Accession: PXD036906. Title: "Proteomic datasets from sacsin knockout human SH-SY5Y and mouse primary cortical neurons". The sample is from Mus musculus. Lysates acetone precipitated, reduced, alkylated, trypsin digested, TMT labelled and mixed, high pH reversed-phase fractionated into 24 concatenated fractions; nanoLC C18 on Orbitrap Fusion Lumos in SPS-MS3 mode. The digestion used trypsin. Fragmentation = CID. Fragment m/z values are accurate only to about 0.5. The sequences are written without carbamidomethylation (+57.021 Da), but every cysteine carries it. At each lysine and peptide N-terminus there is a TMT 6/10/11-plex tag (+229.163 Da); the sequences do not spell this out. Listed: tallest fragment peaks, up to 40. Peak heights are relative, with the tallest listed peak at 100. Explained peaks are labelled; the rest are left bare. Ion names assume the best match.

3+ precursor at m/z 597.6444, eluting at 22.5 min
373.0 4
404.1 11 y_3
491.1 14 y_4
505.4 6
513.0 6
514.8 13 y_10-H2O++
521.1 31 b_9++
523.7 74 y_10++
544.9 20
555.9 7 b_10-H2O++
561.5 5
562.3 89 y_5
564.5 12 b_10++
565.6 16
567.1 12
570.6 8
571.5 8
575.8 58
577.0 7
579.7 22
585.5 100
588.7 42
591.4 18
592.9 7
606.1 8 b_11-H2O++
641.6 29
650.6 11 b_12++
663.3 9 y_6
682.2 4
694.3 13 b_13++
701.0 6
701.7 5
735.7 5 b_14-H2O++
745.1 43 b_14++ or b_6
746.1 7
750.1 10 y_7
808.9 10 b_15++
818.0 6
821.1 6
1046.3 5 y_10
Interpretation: AAASSQPQASTASTQR 0.99
Explained intensity: 48% | Backbone bonds with an ion: 7 of 15 | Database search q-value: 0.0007 | Organism: Mus musculus | Observed mass: 1789.911 Da